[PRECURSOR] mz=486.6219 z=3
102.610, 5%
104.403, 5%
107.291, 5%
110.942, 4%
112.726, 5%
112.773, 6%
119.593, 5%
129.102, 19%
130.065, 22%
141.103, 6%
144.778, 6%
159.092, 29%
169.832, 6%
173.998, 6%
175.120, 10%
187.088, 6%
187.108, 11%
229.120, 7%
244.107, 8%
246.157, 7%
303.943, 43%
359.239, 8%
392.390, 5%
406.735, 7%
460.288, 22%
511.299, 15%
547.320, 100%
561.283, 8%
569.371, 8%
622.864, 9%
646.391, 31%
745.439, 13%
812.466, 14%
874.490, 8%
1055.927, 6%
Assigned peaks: 175.120 (y1 +R) | 246.157 (y2 +A) | 359.239 (y3 +L) | 460.288 (y4 +T) | 547.320 (y5 +S) | 646.391 (y6 +V) | 569.371 (b5) | 812.466 (b7 +GW) | 406.735 (b7++) | 187.108 (VS internal) | 229.120 (DL internal) | 244.107 (GW internal) | 159.092 (Imm-W)
Putative peptide: VKDLLGWVSTLAR (prob. 0.99)
Modified residues: none | Precursor error: +2.5 ppm | Explained intensity: 55% | Cleavages seen: 7 of 12 | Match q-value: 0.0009 | Protein's organism: Mus musculus

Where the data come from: The specimen is from Mus musculus. Sample details: genotype: wild type; health: healthy. The digest was prepared with trypsin. Mass spectrometer: Q Exactive HF-X. Fragmentation method: HCD.